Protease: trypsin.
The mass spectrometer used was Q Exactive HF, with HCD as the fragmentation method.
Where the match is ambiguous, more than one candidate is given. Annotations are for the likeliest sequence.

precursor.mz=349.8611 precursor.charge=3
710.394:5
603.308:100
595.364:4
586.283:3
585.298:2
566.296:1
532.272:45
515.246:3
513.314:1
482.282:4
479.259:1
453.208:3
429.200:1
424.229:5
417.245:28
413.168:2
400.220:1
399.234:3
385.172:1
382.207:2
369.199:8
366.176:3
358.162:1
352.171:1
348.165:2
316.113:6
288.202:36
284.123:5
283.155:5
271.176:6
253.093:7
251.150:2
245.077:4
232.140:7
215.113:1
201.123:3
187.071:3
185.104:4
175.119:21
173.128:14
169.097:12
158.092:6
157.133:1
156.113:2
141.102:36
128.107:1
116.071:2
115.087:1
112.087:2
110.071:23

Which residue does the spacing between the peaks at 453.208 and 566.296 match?
The gap amounts to 113.088; the matching residue is leucine or isoleucine (L/I) at residue mass 113.084.

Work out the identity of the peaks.
175.12,y1
232.14,y2
369.20,y3
185.10,y3(2+)
482.28,y4
595.36,y5
710.39,y6
424.23,y7(2+)
283.16,y7(3+)
201.12,b2
453.21,b4
566.30,b5
158.09,y1-17
215.11,y2-17
352.17,y3-17
173.13,a2
366.18,internal LHD
479.26,internal LHDI
110.07,imm(H)
112.09,imm(R-17)

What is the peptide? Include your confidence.
SLHDILHGR, probability 99%